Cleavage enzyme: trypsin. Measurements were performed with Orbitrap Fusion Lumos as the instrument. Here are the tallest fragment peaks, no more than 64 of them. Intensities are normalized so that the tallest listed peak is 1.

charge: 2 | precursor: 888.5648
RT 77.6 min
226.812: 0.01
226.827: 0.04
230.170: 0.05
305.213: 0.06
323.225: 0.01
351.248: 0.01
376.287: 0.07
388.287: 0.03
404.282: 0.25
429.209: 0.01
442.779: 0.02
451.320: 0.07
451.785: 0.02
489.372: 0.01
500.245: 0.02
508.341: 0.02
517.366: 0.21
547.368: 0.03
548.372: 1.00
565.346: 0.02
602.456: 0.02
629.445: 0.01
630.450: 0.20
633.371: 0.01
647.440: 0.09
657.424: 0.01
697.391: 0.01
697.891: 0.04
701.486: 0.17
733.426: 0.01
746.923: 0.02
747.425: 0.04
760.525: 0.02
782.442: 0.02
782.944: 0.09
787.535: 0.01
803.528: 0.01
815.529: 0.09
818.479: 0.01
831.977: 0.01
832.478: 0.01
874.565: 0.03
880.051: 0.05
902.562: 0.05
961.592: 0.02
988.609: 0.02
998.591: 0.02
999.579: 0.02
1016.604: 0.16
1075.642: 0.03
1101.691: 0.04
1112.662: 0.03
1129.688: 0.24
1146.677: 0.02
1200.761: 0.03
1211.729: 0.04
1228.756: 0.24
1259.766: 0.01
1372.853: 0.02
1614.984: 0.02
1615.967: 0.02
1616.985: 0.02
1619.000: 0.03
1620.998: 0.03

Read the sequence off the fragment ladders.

Charge 2+ and m/z 888.5648 put the neutral mass of the precursor at 1775.115 Da.

y ions, from the C-terminus, starting at water plus a proton (19.018):
y1 451.320: +432.302 = K(+304.21)
y2 548.372: +97.052 = P
y3 647.440: +99.068 = V
y4 760.525: +113.085 = L/I
y5 874.565: +114.040 = N
y6 961.592: +87.027 = S
y7 1075.642: +114.050 = N
y8 1146.677: +71.035 = A
y9 1259.766: +113.089 = L/I
y10 1372.853: +113.087 = L/I
Whole peptide (MH+) minus the last y ion: 403.27 = V with the terminal +304.21

With a proton (1.007) as the starting point, the b ladder from the N-terminus reads:
b1 404.282: +403.275 = V with the terminal +304.21
b2 517.366: +113.084 = L/I
b3 630.450: +113.084 = L/I
b4 701.486: +71.036 = A
b5 815.529: +114.043 = N
b6 902.562: +87.033 = S
b7 1016.604: +114.042 = N
b8 1129.688: +113.084 = L/I
b9 1228.756: +99.068 = V
MH+ - H2O - last b ion: 529.36 = a gap that fits K(+304.21) + P (order open)

Peptide: (+304.21)-VLLANSNLVPK(+304.21) | calculated mass: 1775.117 Da. These steps cannot tell L from I.

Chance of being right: 0.99
Peak assignments: y2 (548.372), b1 (404.282), b8 (1129.688), b9 (1228.756), b2 (517.366), b3 (630.450), b4 (701.486), b7 (1016.604), y3 (647.440), b5 (815.529), y1 (451.320), a1 (376.287), tag ion (305.213), prec-17^2 (880.051), b6 (902.562), a8 (1101.691), b9-17 (1211.729), y7 (1075.642), y5 (874.565), a9 (1200.761), b8-17 (1112.662), y6 (961.592), a3 (602.456), y8 (1146.677), b7-18 (998.591), y4 (760.525), a7 (988.609), y10 (1372.853), b7-17 (999.579), y9 (1259.766), internal-NSNL (429.209), a2 (489.372), a5 (787.535)